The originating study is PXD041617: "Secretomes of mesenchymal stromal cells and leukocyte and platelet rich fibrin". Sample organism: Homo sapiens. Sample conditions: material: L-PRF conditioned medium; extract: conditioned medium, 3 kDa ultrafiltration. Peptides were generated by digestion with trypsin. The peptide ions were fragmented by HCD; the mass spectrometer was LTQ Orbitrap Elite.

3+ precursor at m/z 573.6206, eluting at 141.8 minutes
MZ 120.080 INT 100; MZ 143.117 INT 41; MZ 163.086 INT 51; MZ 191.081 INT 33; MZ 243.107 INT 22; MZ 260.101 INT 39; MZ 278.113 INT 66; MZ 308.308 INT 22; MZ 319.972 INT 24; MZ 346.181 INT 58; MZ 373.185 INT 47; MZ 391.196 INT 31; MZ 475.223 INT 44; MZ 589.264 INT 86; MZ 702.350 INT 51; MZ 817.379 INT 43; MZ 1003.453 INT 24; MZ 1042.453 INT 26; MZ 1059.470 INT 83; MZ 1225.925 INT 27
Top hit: [Carbamyl]-FSLVGIGGQDLNEGNR, very likely
Formula: C72H115N23O26; Calculated monoisotopic mass: 1717.8384 Da; Precursor error: +0.9 ppm; Backbone bonds with an ion: 9 of 15; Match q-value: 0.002; Protein: Plastin-2 (LCP1, P13796); Residues: 473-488; Residues whose order the peaks leave open: V4-I6, G7-Q9, G14-R16
Identified fragments: {"346.18": "y3", "475.22": "y4", "589.26": "y5", "702.35": "y6", "817.38": "y7", "1059.47": "y10", "191.08": "b1", "278.11": "b2", "391.20": "b3", "1042.45": "y10-NH3", "260.10": "b2-H2O", "373.19": "b3-H2O", "163.09": "a1", "243.11": "int. GGQ", "120.08": "imm F"}